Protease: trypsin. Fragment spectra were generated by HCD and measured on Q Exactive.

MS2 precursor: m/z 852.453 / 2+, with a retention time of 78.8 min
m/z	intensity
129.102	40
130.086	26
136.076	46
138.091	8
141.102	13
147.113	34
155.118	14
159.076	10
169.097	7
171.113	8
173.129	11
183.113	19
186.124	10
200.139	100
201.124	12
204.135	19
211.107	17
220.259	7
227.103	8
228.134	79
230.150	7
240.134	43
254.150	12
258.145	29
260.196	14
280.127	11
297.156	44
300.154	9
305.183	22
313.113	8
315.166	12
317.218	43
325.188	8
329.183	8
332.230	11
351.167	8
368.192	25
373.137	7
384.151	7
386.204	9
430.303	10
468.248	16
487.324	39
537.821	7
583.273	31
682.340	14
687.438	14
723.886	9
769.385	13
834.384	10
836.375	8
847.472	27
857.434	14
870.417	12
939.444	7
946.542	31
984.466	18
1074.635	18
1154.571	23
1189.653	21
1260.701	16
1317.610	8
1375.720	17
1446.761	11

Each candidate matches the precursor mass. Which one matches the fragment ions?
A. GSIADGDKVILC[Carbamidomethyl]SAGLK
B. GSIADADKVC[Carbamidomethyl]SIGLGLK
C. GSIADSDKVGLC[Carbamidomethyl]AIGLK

The answer is B. Matched b and y ions stand at 9 for A, 18 for B and 10 for C.

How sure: 0.99
Assignments:
228.134 int(GLG)
240.134 b3-H2O
317.218 y3
129.102 y1-H2O
487.324 y5
147.113 y1
946.542 y9
258.145 b3
847.472 y8
130.086 y1-NH3
1189.653 y11
1074.635 y10
1375.720 y13
1260.701 y12
687.438 y7
260.196 y2
857.434 b9
315.166 int(ADK)
1446.761 y14
430.303 y4
723.886 y14^2+
300.154 int(IAD)
329.183 b4
537.821 y10^2+
373.137 int(ADAD)
230.150 a3